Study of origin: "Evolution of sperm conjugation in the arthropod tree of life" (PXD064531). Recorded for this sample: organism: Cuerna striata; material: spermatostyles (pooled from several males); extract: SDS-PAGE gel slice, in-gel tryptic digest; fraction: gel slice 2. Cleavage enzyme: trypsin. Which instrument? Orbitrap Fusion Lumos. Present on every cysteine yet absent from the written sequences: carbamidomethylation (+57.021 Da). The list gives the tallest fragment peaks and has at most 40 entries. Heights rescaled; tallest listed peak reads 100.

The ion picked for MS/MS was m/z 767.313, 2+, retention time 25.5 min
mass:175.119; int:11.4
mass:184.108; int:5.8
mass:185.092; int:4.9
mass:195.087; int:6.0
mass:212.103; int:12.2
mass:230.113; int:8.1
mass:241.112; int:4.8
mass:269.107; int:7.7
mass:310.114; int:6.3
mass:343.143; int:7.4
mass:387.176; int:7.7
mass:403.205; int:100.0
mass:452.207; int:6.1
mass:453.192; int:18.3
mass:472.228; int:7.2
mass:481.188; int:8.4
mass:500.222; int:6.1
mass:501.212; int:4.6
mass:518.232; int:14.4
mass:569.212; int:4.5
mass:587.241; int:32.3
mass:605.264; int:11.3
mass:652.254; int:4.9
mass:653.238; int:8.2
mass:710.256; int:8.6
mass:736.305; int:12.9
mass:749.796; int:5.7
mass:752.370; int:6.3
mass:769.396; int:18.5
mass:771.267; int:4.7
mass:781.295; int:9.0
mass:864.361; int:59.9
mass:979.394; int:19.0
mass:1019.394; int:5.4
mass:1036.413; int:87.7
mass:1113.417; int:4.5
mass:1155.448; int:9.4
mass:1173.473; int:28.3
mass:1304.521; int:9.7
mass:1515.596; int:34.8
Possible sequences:
- QTMHGDGAMSN[Deamidated]GGNR (confidence 99%)
PTMs: deamidation on N11; Cleavages seen: 10 of 14; Order not shown by the fragments: Q1-T2, G7-A8, G12-N14
Peaks accounted for: y(1) 175.119; y(4) 403.205; y(5) 518.232; y(6) 605.264; y(7) 736.305; y(9) 864.361; y(10) 979.394; y(11) 1036.413; y(12) 1173.473; y(12)(2+) 587.241; y(13) 1304.521; b(2) 230.113; y(11)-17 1019.394; b(2)-18 212.103; b(3)-18 343.143; b(4)-17 481.188; b(6)-18 652.254; b(6)-17 653.238; b(7)-17 710.256; b(8)-17 781.295; b(11)-18 1113.417; int. HG 195.087; int. MH-28 241.112; int. MH 269.107; int. HGD 310.114